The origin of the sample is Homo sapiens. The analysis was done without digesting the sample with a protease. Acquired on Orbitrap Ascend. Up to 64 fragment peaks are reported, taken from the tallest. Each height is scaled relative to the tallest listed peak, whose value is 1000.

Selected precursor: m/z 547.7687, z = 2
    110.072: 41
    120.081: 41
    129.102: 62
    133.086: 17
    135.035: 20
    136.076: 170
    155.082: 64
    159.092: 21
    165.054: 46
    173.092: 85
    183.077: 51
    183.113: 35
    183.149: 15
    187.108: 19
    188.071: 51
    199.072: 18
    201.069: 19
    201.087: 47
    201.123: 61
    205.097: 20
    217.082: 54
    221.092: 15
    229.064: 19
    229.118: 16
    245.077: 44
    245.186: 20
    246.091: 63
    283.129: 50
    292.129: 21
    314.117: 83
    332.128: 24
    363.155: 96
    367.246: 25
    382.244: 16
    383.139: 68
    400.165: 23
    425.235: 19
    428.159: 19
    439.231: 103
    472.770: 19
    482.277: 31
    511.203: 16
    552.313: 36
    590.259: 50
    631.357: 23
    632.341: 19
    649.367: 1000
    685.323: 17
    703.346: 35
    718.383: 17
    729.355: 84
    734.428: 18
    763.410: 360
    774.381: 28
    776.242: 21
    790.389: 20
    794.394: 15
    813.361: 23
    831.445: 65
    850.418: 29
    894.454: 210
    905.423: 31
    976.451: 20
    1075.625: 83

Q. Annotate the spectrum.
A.
136.08 → immonium Y
173.09 → a2
183.08 → b2-H2O
201.09 → b2
246.09 → int(MN)
283.13 → y2
314.12 → b3-H2O
332.13 → b3
367.25 → int(PIR)
428.16 → b4-H2O
439.23 → y3
552.31 → y4
631.36 → y5-H2O
632.34 → y5-NH3
649.37 → y5
763.41 → y6
794.39 → b7-H2O
894.45 → y7

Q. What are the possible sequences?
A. EAMNPIRTY
Estimated probability: 0.99